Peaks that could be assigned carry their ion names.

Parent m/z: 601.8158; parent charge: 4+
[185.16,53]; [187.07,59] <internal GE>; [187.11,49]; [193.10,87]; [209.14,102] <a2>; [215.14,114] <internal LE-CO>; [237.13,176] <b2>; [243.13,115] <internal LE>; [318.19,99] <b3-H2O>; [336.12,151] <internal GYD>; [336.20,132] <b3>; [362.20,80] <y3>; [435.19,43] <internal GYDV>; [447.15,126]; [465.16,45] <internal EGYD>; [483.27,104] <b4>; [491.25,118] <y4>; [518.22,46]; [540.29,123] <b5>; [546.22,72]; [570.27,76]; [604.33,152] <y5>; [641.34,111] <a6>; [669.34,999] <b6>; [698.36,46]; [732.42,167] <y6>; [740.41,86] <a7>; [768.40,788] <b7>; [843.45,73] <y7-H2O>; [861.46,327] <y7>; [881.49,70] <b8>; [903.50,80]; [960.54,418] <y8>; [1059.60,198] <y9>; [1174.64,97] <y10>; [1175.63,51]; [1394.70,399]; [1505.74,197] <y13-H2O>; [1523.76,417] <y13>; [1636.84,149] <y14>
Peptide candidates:
1. HVVFGEVLEGYDVVEKIENTK | secure, 99%
Modified residues: none
Elemental formula: C109H170N26O35
Calculated monoisotopic mass: 2403.2322 Da
Precursor error: +0.8 ppm
Share of listed intensity explained: 84%
Bond coverage: 15 of 20
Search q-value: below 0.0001
Neutral mass: 2403.234 Da
Stretches of unproven order: H1-V2, E9-Y11, N19-K21

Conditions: The sample was prepared from Sordaria macrospora. Sample details: strain: R19027 (wild type); genotype: wild type; genome: PRJNA391581; material: mycelium; time: 7 days; medium: BMM liquid medium; method: trypsin digestion, pH 8. Protease for the digest: trypsin.